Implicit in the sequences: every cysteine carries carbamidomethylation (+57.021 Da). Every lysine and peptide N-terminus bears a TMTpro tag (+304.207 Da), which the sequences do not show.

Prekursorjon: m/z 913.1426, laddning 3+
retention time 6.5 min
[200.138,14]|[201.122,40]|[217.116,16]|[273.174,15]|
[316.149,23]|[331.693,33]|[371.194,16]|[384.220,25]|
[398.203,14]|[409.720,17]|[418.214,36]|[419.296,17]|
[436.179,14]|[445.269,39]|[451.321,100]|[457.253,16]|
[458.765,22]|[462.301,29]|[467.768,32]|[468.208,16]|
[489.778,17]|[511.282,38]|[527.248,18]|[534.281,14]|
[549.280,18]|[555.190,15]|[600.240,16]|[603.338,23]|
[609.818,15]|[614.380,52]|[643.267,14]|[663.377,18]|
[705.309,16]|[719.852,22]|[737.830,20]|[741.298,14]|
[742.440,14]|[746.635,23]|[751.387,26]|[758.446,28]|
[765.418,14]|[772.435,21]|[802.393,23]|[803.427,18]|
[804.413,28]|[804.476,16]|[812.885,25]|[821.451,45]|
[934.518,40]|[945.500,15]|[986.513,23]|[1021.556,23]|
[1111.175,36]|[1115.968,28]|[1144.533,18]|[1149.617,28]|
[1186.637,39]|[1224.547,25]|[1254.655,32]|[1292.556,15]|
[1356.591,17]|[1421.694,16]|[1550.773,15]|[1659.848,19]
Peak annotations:
  201.122 internal IS
  273.174 b_2-H2O++
  316.149 internal SDI
  451.321 y_1
  458.765 b_6-H2O++
  462.301 b_1
  467.768 b_6++
  511.282 b_7++
  603.338 b_3-NH3
  609.818 b_10-H2O++
  614.380 y_2
  719.852 b_12++
  742.440 y_3
  751.387 y_10++
  803.427 b_5-H2O
  804.413 b_5-NH3
  821.451 b_5
  934.518 b_6
  986.513 y_5
  1021.556 b_7
  1149.617 b_9
  1186.637 y_7
  1421.694 b_12-NH3
  1659.848 y_12
Ranked matches:
#1 R[Deamidated]TGSNISGASSDISLDEQYK | 90%
Modified residues: citrullination on R1 | Monoisotopic mass: 2736.4063 Da | Bond coverage: 13 of 19 | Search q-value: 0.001 | Organism: Homo sapiens | Precursor neutral mass: 2736.406 Da | Residues the ladder does not order: T2-N5, S11-D12, S14-L15, D16-E17

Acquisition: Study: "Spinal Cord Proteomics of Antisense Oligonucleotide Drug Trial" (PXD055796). The sample was sourced from Homo sapiens. Sample details: run type: fraction series; material: spinal cord tissue; extract: high-pH reversed-phase peptide fraction; fraction: 57. The peptides come from proteins digested with trypsin. Setup: Orbitrap Astral, HCD.